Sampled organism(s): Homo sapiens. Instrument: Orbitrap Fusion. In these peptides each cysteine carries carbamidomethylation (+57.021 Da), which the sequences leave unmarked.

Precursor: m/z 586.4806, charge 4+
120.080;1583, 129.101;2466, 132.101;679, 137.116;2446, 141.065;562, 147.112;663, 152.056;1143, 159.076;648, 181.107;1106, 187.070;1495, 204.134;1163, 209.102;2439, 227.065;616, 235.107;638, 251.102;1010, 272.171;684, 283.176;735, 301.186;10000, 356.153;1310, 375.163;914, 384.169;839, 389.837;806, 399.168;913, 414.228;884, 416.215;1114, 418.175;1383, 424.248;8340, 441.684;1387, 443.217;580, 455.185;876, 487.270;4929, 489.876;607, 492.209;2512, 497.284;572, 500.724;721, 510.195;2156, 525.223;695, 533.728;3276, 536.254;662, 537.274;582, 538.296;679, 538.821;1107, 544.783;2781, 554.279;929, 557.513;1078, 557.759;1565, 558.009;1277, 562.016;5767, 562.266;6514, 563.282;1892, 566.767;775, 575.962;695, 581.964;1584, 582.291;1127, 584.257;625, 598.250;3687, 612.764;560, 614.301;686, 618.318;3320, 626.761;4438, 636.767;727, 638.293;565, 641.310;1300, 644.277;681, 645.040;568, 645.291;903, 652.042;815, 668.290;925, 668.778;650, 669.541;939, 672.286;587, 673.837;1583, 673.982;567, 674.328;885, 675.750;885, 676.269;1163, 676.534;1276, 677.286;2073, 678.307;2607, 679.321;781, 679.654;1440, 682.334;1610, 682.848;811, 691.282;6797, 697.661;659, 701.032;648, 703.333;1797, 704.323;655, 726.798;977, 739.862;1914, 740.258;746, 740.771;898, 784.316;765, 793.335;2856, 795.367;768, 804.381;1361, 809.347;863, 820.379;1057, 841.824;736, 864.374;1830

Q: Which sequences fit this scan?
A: {"REREHCDT[+79.9663]EGEADDFDPGK": "99%"}

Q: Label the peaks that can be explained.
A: 120.080 imm F | 129.101 y1-H2O+ | 147.112 y1+ | 204.134 y2+ | 283.176 y3-H2O+ | 301.186 y3+ | 416.215 y4+ | 492.209 b7++ | 533.728 b8-H3PO4++ | 563.282 y5+ | 598.250 b9-H3PO4++ | 626.761 b10-H3PO4++ | 675.750 b10++ | 678.307 y6+ | 679.321 y6+ isotope | 691.282 b11-H3PO4++ | 726.798 b12-H3PO4++ | 740.258 b11++ | 740.771 b11++ isotope | 784.316 b13-H3PO4++ | 793.335 y7+ | 841.824 b14-H3PO4++ | 864.374 y8+

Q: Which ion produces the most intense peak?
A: m/z 301.186 represents y3+, namely the last 3 residues (PGK), charge 1+.

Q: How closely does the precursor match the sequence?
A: The calculated m/z is 586.4799, so the error is +1.1 ppm.

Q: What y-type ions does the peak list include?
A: y1, y2, y3, y4, y5, y6, y7 and y8.